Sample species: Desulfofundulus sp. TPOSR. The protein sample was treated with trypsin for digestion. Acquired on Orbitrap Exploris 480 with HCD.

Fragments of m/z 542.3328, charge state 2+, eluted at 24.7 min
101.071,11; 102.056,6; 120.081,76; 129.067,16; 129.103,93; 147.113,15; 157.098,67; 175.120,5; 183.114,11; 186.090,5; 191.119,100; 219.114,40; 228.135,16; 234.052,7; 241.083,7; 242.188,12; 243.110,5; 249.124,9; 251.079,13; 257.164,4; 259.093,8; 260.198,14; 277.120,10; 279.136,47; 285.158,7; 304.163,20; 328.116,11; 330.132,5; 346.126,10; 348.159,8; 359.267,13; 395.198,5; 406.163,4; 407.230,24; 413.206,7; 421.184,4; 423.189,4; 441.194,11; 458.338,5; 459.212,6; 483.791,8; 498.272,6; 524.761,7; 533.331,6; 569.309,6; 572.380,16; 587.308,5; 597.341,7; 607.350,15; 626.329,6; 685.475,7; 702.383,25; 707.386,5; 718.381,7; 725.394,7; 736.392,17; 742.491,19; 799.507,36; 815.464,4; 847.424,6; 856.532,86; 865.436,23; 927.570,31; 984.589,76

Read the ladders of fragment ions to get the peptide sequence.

A neutral mass of 1082.651 Da follows from the precursor at m/z 542.3328 with charge 2+.

y ladder (C-terminus first), start = water + proton (19.018):
y1 147.113: +128.095 = K
y2 260.198: +113.085 = L/I
y3 359.267: +99.069 = V
y4 458.338: +99.071 = V
y5 572.380: +114.042 = N
y7 742.491: +170.111 = a gap, perhaps A + V, or G + L/I
y8 799.507: +57.016 = G
y9 856.532: +57.025 = G
y10 927.570: +71.038 = A
y11 984.589: +57.019 = G
Delta (MH+ - last y): 99.07 = V

Reading the b ions from the N-terminus, with a proton (1.007) as the start:
b? 157.098: +156.091 = a gap, perhaps R, or G + V
b? 228.135: +71.037 = A
b? 285.158: +57.023 = G
b? 626.329: +341.171 = residues left unassigned
b? 725.394: +99.065 = V
Last b ion to whole peptide (MH+, less water): 340.25 = residues left unassigned

These singly charged ions give only part of the sequence: VGAGG[170.111 Da]NVVLK. Leu and Ile weigh the same, so both are written L.

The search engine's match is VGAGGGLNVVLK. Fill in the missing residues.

The gap of 170.111 is GL, calculated 170.106.
The peptide's calculated mass is 1082.645 Da.

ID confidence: almost certain
Ion assignments:
101.071 → int. GA-CO
129.067 → int. GA
129.103 → a2
147.113 → y1
157.098 → b2
186.090 → int. GAG
228.135 → b3
242.188 → y2-H2O
243.110 → int. GAGG
257.164 → a4
260.198 → y2
285.158 → b4
359.267 → y3
458.338 → y4
533.331 → precursor-H2O++
572.380 → y5
626.329 → b8
707.386 → b9-H2O
725.394 → b9
742.491 → y7
799.507 → y8
856.532 → y9
927.570 → y10
984.589 → y11